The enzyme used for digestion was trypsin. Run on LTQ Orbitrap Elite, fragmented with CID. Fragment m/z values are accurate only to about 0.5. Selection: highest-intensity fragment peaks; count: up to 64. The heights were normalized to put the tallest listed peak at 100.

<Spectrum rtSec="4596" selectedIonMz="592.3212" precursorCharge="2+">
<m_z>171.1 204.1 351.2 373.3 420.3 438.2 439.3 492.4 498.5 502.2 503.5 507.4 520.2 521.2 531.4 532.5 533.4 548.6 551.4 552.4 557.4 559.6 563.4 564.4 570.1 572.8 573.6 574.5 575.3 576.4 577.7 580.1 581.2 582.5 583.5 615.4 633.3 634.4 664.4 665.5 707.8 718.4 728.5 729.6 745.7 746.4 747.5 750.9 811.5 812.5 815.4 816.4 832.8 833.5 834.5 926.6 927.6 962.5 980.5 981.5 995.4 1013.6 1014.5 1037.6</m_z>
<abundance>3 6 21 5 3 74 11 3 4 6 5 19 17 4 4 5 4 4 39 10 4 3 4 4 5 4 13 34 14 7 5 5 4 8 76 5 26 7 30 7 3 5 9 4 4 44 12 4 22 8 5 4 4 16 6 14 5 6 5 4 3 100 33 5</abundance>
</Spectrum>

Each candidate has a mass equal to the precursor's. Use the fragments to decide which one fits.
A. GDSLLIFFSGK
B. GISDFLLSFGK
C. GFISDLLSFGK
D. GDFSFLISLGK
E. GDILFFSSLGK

Final answer: B, GISDFLLSFGK.

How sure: 0.99
Peaks accounted for: y2 at 204.1 | y3 at 351.2 | y4 at 438.2 | y5 at 551.4 | y6 at 664.4 | y7 at 811.5 | y8 at 926.6 | y9 at 1013.6 | y9++ at 507.4 | b2 at 171.1 | b4 at 373.3 | b5 at 520.2 | b6 at 633.3 | b7 at 746.4 | b8 at 833.5 | b9 at 980.5 | b10 at 1037.6 | y4-H2O at 420.3 | b5-H2O at 502.2 | b6-H2O at 615.4 | b7-H2O at 728.5 | b8-H2O at 815.4 | b9-H2O at 962.5 | a7 at 718.4 | p-H2O++ at 583.5 | y4 M+1 at 439.3 | b5 M+1 at 521.2 | y5 M+1 at 552.4 | b6 M+1 at 634.4 | y6 M+1 at 665.5 | b7-H2O M+1 at 729.6 | b7 M+1 at 747.5 | y7 M+1 at 812.5 | b8 M+1 at 834.5 | y8 M+1 at 927.6 | b9 M+1 at 981.5 | y9 M+1 at 1014.5